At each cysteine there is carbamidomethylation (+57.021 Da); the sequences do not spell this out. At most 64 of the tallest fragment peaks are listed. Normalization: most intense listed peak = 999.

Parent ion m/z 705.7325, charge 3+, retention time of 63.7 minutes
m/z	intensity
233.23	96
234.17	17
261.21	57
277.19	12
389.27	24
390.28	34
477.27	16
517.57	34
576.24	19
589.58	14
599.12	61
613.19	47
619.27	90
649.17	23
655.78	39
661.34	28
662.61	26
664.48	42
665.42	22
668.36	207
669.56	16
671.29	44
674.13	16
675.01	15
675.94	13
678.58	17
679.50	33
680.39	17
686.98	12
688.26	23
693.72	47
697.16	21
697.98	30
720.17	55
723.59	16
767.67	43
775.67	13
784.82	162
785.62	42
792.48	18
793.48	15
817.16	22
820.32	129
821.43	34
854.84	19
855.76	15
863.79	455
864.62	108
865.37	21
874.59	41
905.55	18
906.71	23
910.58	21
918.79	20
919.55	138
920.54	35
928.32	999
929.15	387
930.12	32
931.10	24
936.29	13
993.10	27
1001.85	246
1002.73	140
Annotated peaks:
233.23: a2
261.21: b2
389.27: y3
390.28: b3
599.12: y9^2
619.27: y15^3
664.48: y5
665.42: y5+i
668.36: y16^3
720.17: y11^2
784.82: y12^2
820.32: y13^2
863.79: y14^2
919.55: b8
920.54: b8+i
928.32: y15^2
1001.85: y16^2
Sequence: IFESAEELYKLQFKTLR
Probability correct: 0.99
PTMs: none
Elemental formula: C99H155N23O28
Calculated monoisotopic mass: 2114.1412 Da
Precursor mass error: +16.3 ppm
Stretches of unproven order: E7-L8, Y9-Q12, F13-K14, T15-R17

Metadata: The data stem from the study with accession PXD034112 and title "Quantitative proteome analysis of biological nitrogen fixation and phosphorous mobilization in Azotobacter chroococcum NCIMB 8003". Experimental condition: organism: Azotobacter chroococcum; strain: NCIMB 8003; material: cells. The digestion used trypsin. Acquisition details: instrument Orbitrap Fusion, fragmentation CID. The fragment scans are low resolution (about ±0.5 m/z).